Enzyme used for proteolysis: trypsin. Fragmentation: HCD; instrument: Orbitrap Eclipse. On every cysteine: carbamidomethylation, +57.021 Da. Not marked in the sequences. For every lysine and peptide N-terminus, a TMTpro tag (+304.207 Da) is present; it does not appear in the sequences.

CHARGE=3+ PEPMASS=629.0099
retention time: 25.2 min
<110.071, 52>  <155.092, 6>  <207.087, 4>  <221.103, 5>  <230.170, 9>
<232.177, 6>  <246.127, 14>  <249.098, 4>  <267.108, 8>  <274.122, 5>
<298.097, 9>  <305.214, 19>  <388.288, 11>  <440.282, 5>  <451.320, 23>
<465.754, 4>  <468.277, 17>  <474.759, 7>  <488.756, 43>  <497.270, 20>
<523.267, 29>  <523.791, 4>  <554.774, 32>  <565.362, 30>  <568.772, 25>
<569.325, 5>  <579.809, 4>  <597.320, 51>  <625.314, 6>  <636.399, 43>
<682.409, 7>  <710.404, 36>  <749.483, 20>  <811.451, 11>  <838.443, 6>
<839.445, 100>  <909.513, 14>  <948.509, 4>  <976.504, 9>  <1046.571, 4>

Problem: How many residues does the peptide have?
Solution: It has 10 residues.

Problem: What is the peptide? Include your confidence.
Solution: YEIEHCLANK (secure)

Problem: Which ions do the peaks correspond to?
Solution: y_1 451.320, y_2 565.362, y_3 636.399, y_4 749.483, y_5 909.513, y_6 1046.571, y_6^2 523.791, b_1 468.277, b_2 597.320, b_3 710.404, b_4 839.445, b_5 976.504, b_5^2 488.756, b_6^2 568.772, b_7^2 625.314, a_1 440.282, a_2 569.325, a_3 682.409, a_4 811.451, a_5 948.509, internal-CL-28 246.127, internal-EH-18 249.098, internal-EH 267.108, internal-CL 274.122, internal-HC 298.097, imm. H 110.071, tag ion 305.214

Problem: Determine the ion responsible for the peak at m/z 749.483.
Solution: You are looking at y_4 at m/z 749.483, which corresponds to the last 4 residues (LANK), charge 1+.

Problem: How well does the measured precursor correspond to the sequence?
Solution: +1.0 ppm, based on a calculated m/z of 629.0093.

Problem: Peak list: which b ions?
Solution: b1, b2, b3, b4, b5, b6 and b7.

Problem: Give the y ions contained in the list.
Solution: y1, y2, y3, y4, y5 and y6.